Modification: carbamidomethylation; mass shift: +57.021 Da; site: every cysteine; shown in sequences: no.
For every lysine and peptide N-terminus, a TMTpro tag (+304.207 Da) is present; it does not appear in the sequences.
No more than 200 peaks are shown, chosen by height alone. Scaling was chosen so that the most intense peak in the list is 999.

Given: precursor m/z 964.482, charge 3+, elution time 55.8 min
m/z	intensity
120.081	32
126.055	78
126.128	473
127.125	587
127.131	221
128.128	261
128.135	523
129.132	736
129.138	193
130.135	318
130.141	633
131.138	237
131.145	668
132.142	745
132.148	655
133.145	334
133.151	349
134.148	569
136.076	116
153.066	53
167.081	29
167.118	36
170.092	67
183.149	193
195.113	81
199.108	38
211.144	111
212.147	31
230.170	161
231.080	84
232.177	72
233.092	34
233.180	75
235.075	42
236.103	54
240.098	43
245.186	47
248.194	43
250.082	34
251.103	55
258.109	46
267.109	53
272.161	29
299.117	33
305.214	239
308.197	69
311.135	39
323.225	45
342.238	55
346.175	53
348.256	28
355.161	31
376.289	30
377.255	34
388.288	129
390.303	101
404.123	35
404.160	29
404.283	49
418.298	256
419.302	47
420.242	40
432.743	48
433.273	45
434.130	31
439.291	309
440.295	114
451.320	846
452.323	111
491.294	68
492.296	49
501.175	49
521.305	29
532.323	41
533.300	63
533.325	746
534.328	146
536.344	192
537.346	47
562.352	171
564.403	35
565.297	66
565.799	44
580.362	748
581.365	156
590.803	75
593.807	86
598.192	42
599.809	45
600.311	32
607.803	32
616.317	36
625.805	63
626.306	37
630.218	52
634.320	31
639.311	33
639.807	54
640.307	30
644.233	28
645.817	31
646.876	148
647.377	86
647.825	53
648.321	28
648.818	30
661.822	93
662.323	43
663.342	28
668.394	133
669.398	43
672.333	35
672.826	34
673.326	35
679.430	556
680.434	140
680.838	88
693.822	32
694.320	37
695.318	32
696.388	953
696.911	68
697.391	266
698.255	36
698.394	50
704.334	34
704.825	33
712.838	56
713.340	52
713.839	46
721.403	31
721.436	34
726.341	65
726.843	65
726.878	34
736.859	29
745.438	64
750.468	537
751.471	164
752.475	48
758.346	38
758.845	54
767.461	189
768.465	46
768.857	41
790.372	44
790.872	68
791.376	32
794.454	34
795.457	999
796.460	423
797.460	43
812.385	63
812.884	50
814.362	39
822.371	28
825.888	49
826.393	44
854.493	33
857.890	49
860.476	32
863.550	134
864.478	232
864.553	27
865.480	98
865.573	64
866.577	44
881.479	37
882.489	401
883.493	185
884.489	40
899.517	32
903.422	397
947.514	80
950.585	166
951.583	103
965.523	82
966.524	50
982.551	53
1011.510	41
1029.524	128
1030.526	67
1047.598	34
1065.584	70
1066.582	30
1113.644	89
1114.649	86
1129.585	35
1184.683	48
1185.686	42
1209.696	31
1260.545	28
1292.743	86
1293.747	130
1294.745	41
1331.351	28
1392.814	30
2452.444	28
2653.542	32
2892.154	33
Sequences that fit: {"LDYVSM[+15.9949]M[+15.9949]CNEQAYSLAVEK": "high, 90%"}
Chemical formula: C112[13C]14H201N25[15N]4O41S3
Matched intensity: 71%
Backbone bonds with an ion: 15 of 18
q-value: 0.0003
Precursor neutral mass: 2890.424 Da
Labelled peaks: 126.128 (reporter), 127.125 (reporter), 127.131 (reporter), 128.128 (reporter), 128.135 (reporter), 129.132 (reporter), 129.138 (reporter), 130.135 (reporter), 130.141 (reporter), 131.138 (reporter), 131.145 (reporter), 132.142 (reporter), 132.148 (reporter), 133.145 (reporter), 133.151 (reporter), 134.148 (reporter), 136.076 (imm(Y)), 233.092 (internal YS-H2O), 235.075 (internal SM[+15.9949]), 240.098 (internal EQ-H2O), 251.103 (internal YS), 258.109 (internal EQ), 272.161 (internal SLA), 305.214 (intact tag), 390.303 (a1), 404.123 (internal CNE), 418.298 (b1), 419.302 (b1 M+1), 451.320 (y1), 452.323 (y1 M+1), 533.325 (b2), 534.328 (b2 M+1), 562.352 (y2-H2O), 580.362 (y2), 581.365 (y2 M+1), 668.394 (a3), 669.398 (a3 M+1), 679.430 (y3), 680.434 (y3 M+1), 696.388 (b3), 697.391 (b3 M+1), 698.394 (b3 M+2), 721.403 (y10++), 750.468 (y4), 751.471 (y4 M+1), 752.475 (y4 M+2), 767.461 (a4), 768.465 (a4 M+1), 795.457 (b4), 796.460 (b4 M+1), 797.460 (b4 M+2), 854.493 (a5), 863.550 (y5), 864.478 (b5-H2O), 864.553 (y5 M+1), 865.480 (b5-H2O M+1), 882.489 (b5), 883.493 (b5 M+1), 884.489 (b5 M+2), 950.585 (y6), 951.583 (y6 M+1), 965.523 (b6-CH4SO), 966.524 (b6-CH4SO M+1), 1011.510 (b6-H2O), 1029.524 (b6), 1030.526 (b6 M+1), 1113.644 (y7), 1114.649 (y7 M+1), 1184.683 (y8), 1185.686 (y8 M+1)

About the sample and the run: Sample source (organism): Rattus norvegicus. Conditions of this sample: material: whole brain. The proteins underwent trypsin digestion. Instrument: Orbitrap Fusion; fragmentation: HCD.